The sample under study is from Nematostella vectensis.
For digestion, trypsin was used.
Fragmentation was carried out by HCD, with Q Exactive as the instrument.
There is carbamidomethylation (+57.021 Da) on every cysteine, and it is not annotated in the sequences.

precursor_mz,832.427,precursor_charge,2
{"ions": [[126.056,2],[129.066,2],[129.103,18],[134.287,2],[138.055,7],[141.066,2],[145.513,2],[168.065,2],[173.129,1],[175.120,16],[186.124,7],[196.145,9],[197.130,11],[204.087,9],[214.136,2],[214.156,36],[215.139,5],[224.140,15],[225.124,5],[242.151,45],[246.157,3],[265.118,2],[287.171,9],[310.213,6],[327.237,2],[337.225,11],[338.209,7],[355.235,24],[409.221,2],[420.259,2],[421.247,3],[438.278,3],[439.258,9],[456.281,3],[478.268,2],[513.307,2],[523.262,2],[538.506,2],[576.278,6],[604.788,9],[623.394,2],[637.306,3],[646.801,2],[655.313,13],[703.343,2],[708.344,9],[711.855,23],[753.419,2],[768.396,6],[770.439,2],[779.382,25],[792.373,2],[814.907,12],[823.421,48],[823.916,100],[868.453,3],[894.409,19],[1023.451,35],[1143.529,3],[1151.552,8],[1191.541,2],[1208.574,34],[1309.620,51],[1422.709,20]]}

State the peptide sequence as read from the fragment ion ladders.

The precursor has m/z 832.427 and charge 2+, which gives a neutral mass of 1662.839 Da.

Take water plus a proton (19.018) as the start and read the y series from the C-terminus:
y1 175.120: +156.102 = R
y2 246.157: +71.037 = A
y3 409.221: +163.064 = Y
y4 523.262: +114.041 = N
y5 637.306: +114.044 = N
y6 708.344: +71.038 = A
y7 779.382: +71.038 = A
y8 894.409: +115.027 = D
y9 1023.451: +129.042 = E
y10 1151.552: +128.101 = K
y11 1208.574: +57.022 = G
y12 1309.620: +101.046 = T
y13 1422.709: +113.089 = L/I
Intact peptide (MH+) less the final y ion: 241.14 = a gap that fits L/I + Q (order open)

The b-ion series, read from the N-terminus, with a start of 1.007 (one proton):
b2 242.151: +241.144 = a gap that fits L/I + Q (order open)
b3 355.235: +113.084 = L/I
b4 456.281: +101.046 = T
b5 513.307: +57.026 = G
b7 770.439: +257.132 = a gap that fits A + W, or E + K, or R + T (order open)

These singly charged ions give only part of the sequence: <gap 241.144>LTGKEDAANNYAR. L is written for L/I.

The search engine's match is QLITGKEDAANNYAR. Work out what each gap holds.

Gap 241.144 -> QL (241.143)
Calculated mass 1662.833 Da; observed 1662.839 Da.

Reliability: 99%
Fragment annotation: 823.916 [parent-17^2+]; 1309.620 [y12]; 823.421 [parent-18^2+]; 242.151 [b2]; 214.156 [a2]; 1023.451 [y9]; 1208.574 [y11]; 779.382 [y7]; 355.235 [b3]; 711.855 [y13^2+]; 1422.709 [y13]; 894.409 [y8]; 175.120 [y1]; 224.140 [b2-18]; 655.313 [y12^2+]; 337.225 [b3-18]; 197.130 [internal IT-18]; 287.171 [internal TGK]; 708.344 [y6]; 439.258 [b4-17]; 604.788 [y11^2+]; 1151.552 [y10]; 186.124 [internal GK]; 338.209 [b3-17]; 768.396 [y14^2+]; 576.278 [y10^2+]; 215.139 [internal IT]; 225.124 [b2-17]; 246.157 [y2]; 637.306 [y5]; 456.281 [b4]; 753.419 [b7-17]; 646.801 [y12-17^2+]; 523.262 [y4]; 513.307 [b5]; 1191.541 [y11-17]; 703.343 [y13-17^2+]; 770.439 [b7]; 409.221 [y3]; 623.394 [b6-18]; 327.237 [a3]